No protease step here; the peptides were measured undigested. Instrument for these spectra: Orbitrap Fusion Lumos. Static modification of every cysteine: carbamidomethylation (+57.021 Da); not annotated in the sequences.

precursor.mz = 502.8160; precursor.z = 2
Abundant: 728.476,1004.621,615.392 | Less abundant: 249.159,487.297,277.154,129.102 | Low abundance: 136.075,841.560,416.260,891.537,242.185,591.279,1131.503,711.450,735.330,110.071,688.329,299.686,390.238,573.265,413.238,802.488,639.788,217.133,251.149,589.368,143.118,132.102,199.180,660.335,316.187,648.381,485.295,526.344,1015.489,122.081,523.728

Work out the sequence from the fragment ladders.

The precursor ion (m/z 502.8160, charge 2+) has a neutral mass of 1003.617 Da.

With water plus a proton (19.018) as the starting point, the y ladder from the C-terminus reads:
y1 132.102: +113.084 = L/I
y(n) 416.260: +284.158 = a gap, perhaps Q + R
y(n) 487.297: +71.037 = A
y(n) 615.392: +128.095 = K
y(n) 728.476: +113.084 = L/I
y(n) 841.560: +113.084 = L/I
From the last y ion to the whole peptide (MH+): 163.06 = Y

With a proton (1.007) as the starting point, the b ladder from the N-terminus reads:
b2 277.154: +276.147 = a gap, perhaps L/I + Y
b3 390.238: +113.084 = L/I
b5 589.368: +199.130 = a gap, perhaps A + K
b7 802.488: +213.120 = a gap, perhaps G + R, or N + V
Spacing between the final b ion and MH+ minus water: 184.13 = a gap, perhaps A + L/I

Across the two ladders, b 802.488 to the complement of y 132.102: 71.04 = A

These steps get as far as YLLKA<gap 213.120>AL, leaving the gaps open. Read L as L or I.

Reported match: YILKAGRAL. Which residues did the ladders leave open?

The gap of 213.120 is GR, calculated 213.123.
Calculated mass 1003.618 Da; observed 1003.617 Da.

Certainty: 0.99
Explained peaks:
mz,ion
132.102,y1
136.075,immonium Y
242.185,internal LK
249.159,a2
277.154,b2
299.686,y6-NH3²⁺
390.238,b3
416.260,y4
487.297,y5
589.368,b5
615.392,y6
711.450,y7-NH3
728.476,y7
802.488,b7
841.560,y8
1004.621,precursor